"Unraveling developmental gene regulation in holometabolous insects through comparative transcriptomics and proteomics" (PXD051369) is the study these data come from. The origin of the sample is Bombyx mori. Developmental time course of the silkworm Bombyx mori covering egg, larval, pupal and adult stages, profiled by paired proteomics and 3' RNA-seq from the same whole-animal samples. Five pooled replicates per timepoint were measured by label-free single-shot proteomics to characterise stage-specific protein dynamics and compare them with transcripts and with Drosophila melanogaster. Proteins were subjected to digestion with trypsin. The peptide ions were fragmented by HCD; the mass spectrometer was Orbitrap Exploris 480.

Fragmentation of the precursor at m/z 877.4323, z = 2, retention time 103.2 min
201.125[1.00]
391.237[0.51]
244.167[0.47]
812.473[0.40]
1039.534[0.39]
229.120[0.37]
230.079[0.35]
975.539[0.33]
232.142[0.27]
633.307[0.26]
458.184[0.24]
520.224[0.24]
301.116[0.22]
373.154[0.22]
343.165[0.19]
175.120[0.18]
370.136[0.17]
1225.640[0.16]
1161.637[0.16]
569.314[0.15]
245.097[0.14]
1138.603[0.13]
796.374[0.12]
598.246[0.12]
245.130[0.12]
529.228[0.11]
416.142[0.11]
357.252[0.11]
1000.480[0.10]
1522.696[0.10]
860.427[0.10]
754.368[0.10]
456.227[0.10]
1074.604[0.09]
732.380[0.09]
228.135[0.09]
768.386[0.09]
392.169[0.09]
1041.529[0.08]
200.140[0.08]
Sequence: DINDASVYPM[+15.9949]FQLPK, 0.99
Mods: oxidation on M10; Calculated monoisotopic mass: 1752.8393 Da; Share of listed intensity explained: 67%; Bonds covered: 7 of 14; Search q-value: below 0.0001; Species: Bombyx mori; Measured neutral mass: 1752.850 Da; Stretches of unproven order: D1-I2, D4-A5, Y8-Q12, P14-K15
Fragment matches: int(IN-CO) 200.140, a2 201.125, int(IN) 228.135, b2 229.120, int(ND) 230.079, y2 244.167, int(PM[+15.9949]) 245.097, int(NDA) 301.116, b3 343.165, y3 357.252, int(PM[+15.9949]F) 392.169, int(PM[+15.9949]FQ) 520.224, b5 529.228, b6-H2O 598.246, int(PM[+15.9949]FQL) 633.307, y13-H2O²⁺ 754.368, y7-CH4SO 812.473, y8-CH4SO 975.539, y8 1039.534, y9-CH4SO 1074.604, y9 1138.603, y10-CH4SO 1161.637, y10 1225.640